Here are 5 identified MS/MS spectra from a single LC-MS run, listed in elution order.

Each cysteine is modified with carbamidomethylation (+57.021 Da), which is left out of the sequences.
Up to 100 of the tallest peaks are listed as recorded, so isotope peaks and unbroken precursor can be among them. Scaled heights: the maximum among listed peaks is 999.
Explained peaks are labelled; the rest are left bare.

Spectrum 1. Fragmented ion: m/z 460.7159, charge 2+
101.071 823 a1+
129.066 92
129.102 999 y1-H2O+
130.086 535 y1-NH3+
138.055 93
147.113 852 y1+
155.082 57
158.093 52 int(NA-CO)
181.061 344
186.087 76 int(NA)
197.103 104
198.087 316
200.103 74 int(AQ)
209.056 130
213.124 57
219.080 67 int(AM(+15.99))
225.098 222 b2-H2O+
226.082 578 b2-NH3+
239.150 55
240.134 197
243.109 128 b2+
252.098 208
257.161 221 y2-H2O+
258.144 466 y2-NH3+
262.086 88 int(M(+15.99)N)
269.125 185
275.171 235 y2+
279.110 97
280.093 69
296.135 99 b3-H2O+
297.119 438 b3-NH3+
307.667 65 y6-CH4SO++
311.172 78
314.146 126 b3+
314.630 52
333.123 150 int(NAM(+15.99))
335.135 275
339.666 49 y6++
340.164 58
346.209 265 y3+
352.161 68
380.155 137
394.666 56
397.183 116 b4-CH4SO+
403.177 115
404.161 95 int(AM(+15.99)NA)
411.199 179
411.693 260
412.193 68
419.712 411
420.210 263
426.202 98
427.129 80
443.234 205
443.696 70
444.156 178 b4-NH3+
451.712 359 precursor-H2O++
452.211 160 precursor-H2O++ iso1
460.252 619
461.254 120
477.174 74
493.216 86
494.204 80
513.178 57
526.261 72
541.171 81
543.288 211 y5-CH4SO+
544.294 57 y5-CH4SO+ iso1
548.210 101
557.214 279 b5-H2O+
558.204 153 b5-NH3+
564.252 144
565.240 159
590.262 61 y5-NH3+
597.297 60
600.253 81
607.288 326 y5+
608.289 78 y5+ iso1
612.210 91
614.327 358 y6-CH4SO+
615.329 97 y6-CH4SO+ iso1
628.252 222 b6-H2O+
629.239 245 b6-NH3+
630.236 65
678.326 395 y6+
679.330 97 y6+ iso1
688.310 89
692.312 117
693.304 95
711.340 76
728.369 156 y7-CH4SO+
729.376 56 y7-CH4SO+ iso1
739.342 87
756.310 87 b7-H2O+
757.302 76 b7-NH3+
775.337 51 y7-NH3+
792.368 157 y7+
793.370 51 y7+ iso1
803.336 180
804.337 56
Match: QNAM(+15.99)NAQK (confidence 0.99)
Modifications: oxidation on M4
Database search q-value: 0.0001
Order not shown by the fragments: M4-N5

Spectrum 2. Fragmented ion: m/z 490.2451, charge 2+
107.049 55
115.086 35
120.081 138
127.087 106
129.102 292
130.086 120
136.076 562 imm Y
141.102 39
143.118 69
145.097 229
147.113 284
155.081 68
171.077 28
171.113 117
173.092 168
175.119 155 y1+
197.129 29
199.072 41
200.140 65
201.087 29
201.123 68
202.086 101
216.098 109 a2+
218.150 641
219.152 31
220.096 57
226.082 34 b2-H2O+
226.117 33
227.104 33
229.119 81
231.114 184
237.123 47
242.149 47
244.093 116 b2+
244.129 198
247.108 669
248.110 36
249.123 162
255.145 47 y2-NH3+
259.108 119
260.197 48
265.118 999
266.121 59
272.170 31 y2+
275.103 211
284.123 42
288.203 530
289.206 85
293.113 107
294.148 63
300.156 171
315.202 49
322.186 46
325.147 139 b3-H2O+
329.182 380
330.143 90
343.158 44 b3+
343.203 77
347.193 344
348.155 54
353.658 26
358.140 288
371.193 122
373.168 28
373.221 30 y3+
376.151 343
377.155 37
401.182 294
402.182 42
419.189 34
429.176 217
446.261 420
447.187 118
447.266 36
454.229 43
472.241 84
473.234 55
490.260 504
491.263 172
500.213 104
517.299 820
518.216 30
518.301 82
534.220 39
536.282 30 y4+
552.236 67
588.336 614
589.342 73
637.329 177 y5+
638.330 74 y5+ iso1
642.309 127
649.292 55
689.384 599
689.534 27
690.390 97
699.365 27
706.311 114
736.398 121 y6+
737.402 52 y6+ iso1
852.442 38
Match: NEVTYTPR (confidence 0.90)
Modifications: none
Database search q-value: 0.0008
Order not shown by the fragments: N1-E2

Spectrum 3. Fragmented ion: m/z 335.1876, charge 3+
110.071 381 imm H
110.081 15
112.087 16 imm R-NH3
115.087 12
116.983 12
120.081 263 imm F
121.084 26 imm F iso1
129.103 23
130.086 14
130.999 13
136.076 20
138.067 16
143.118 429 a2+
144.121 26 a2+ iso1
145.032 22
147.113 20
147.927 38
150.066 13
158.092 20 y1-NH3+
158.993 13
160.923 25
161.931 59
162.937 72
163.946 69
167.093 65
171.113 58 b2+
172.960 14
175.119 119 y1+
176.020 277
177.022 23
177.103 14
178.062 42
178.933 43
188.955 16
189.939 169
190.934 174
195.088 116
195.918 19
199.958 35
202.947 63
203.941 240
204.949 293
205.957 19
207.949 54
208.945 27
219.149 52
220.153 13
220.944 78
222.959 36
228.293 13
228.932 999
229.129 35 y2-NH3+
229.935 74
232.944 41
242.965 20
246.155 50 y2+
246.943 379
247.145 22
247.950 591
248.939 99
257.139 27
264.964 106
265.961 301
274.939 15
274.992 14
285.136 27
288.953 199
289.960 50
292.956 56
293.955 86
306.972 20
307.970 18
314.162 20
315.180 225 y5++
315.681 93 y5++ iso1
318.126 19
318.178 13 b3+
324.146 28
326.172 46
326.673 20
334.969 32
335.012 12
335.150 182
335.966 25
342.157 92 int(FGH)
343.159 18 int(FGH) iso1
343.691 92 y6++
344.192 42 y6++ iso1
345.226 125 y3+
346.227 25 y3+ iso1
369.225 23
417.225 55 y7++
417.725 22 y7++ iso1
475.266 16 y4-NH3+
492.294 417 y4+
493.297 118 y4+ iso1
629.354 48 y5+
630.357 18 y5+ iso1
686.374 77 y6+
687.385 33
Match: AVFGHFVAR (confidence 0.99)
Modifications: none
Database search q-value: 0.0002
Order not shown by the fragments: A1-V2

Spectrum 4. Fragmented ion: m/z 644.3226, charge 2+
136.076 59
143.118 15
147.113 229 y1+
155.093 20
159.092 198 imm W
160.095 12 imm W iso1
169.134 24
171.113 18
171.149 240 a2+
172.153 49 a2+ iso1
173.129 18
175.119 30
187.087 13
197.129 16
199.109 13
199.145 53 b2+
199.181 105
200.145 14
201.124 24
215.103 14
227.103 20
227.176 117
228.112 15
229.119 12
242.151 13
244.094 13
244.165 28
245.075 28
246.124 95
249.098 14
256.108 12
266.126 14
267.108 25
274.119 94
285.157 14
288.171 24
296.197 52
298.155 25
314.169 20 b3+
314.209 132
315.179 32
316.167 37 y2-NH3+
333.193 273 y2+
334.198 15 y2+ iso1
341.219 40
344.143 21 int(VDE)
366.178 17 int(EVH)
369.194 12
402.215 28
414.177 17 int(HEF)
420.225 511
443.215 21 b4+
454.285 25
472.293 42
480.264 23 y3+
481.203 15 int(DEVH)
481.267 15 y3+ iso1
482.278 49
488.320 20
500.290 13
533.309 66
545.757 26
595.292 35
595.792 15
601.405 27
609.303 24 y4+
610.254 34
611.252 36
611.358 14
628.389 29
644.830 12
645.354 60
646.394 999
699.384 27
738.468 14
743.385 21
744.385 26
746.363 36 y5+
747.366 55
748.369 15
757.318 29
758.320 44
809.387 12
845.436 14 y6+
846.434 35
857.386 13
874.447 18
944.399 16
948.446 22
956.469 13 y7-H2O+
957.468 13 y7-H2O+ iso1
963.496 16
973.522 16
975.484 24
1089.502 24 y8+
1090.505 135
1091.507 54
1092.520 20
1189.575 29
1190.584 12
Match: VVDEVHEFWK (confidence 0.99)
Modifications: none
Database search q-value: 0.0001
Order not shown by the fragments: none

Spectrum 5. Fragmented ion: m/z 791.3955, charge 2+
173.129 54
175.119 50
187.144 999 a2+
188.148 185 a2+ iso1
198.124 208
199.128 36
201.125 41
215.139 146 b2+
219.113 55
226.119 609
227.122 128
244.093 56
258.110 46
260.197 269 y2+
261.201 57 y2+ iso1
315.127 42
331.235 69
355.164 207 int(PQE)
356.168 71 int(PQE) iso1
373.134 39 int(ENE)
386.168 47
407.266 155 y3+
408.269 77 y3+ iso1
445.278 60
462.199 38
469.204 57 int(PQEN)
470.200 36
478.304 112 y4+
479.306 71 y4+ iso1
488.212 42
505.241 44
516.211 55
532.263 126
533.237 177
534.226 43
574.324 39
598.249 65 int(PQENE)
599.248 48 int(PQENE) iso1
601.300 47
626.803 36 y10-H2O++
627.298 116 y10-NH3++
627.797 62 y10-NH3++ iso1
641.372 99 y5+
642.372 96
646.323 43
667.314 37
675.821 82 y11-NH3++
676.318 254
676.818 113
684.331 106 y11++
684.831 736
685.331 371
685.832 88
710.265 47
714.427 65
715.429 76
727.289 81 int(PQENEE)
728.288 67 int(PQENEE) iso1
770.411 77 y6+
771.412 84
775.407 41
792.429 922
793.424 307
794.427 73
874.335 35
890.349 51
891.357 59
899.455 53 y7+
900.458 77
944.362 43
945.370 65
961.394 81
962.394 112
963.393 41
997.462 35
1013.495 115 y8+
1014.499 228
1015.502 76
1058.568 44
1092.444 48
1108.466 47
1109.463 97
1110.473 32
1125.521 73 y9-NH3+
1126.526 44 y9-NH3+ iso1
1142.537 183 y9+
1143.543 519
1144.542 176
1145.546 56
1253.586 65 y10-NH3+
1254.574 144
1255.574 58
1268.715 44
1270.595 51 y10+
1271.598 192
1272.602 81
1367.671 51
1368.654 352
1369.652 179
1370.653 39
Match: TLPQENEEYAFLK (confidence 0.99)
Modifications: none
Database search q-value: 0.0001
Order not shown by the fragments: T1-L2, L12-K13

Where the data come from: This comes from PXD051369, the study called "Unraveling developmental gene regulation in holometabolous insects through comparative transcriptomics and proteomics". Species of origin: Bombyx mori. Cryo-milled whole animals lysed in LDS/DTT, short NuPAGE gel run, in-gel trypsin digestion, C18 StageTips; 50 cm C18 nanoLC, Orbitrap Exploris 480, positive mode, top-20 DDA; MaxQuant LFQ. The sample: material: whole animal; time: egg, freshly laid (white); stage: egg. Digestion enzyme: trypsin. Instrument = Orbitrap Exploris 480; fragmentation = HCD.